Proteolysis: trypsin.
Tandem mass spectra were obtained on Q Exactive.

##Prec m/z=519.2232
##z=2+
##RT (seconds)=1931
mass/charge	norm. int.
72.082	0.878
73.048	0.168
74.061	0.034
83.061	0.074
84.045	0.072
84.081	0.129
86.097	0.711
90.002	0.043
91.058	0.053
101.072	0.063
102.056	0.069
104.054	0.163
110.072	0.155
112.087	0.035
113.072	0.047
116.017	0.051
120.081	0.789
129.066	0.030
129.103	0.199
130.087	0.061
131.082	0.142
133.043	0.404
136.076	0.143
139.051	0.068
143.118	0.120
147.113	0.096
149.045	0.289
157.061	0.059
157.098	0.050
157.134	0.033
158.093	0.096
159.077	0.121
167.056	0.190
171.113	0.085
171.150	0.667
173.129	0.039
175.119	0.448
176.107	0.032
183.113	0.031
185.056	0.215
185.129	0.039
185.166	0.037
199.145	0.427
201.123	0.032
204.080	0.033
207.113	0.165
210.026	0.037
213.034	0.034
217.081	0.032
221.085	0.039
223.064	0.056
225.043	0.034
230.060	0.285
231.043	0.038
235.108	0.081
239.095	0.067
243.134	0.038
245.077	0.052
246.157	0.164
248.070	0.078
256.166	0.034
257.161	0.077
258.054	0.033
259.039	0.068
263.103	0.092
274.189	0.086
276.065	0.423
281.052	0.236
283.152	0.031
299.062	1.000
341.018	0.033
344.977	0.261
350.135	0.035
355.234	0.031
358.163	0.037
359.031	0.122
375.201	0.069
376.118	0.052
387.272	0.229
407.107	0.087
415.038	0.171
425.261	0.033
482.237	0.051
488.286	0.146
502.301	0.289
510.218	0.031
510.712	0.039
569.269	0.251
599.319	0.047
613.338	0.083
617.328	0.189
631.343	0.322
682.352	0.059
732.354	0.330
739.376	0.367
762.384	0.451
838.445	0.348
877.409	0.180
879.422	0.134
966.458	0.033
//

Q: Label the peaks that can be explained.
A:
* 72.082 = immonium V
* 84.045 = immonium E-18
* 86.097 = immonium L/I
* 102.056 = immonium E
* 104.054 = immonium M
* 112.087 = immonium R-17
* 133.043 = a1
* 158.093 = y1-17
* 175.119 = y1
* 248.070 = a2
* 257.161 = y2-17
* 258.054 = b2-18
* 274.189 = y2
* 276.065 = b2
* 358.163 = internal EDI
* 376.118 = internal DME
* 387.272 = y3
* 407.107 = b3
* 502.301 = y4
* 510.218 = parent-18(2+)
* 510.712 = parent-17(2+)
* 613.338 = y5-18
* 631.343 = y5
* 762.384 = y6
* 877.409 = y7

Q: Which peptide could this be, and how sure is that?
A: C(+57.02)DMEDIVR (99%)
Probable second peptide in the scan: VVVGISSYGR, charge 2, m/z 518.79; its peaks: b2 199.145, b4 355.234, y4 482.237, y5 569.269, y6 682.352, y7 739.376, y8 838.445